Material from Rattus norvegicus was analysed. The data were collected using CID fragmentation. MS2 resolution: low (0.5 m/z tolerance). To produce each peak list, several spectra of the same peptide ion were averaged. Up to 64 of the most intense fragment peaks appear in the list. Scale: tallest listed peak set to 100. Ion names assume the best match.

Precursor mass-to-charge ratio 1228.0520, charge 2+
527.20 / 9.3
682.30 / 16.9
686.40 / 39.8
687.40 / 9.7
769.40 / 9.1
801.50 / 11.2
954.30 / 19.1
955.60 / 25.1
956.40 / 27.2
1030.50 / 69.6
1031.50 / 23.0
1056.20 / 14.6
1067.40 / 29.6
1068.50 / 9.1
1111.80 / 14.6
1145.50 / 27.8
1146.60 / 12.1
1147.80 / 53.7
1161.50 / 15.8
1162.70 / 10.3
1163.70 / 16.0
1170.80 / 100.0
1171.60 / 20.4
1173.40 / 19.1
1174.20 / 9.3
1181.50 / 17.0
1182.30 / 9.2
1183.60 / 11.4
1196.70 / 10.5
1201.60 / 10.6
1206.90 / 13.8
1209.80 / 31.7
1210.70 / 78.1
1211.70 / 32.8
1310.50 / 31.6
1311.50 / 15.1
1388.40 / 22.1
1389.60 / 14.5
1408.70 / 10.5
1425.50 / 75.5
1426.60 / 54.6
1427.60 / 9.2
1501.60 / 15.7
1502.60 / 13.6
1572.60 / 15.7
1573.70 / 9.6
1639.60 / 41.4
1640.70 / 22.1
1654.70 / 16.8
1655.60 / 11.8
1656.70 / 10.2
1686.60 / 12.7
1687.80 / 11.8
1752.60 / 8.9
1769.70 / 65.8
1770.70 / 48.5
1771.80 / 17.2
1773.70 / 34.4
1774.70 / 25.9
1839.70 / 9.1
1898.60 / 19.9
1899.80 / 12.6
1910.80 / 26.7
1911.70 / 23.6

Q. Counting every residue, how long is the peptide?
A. Number of residues: 22.

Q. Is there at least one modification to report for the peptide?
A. No reportable modification.

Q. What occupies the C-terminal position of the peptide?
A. The residue is arginine (R).

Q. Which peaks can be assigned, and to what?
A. y6 686.40, y7 801.50, y9 1030.50, y10 1145.50, y12 1388.40, y13 1501.60, y14 1572.60, y15 1686.60, y16 1773.70, y17 1910.80, y19++ 1056.20, y21++ 1170.80, b6 682.30, b7 769.40, b9 954.30, b10 1067.40, b11 1181.50, b12 1310.50, b13 1425.50, b15 1654.70, b16 1769.70, b17 1898.60, b5-H2O 527.20, b16-NH3 1752.60, y6 isotope 687.40, y9 isotope 1031.50, b10 isotope 1068.50, y10 isotope 1146.60, b11 isotope 1182.30, b12 isotope 1311.50, y12 isotope 1389.60, b13 isotope 1426.60, y13 isotope 1502.60, y14 isotope 1573.70, b15 isotope 1655.60, b16 isotope 1770.70, y16 isotope 1774.70, y17 isotope 1911.70

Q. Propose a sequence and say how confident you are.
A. {"DTQTVHSNALNEDTQDELGDPR": "99%"}

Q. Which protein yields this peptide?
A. Alpha-2-macroglobulin receptor-associated protein (Lrpap1, Q99068), residues 132 to 153.

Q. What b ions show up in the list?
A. b6, b7, b9, b10, b11, b12, b13, b15, b16 and b17.

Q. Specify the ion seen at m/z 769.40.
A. The peak at m/z 769.40 is b7: the first 7 residues (DTQTVHS), charge 1+.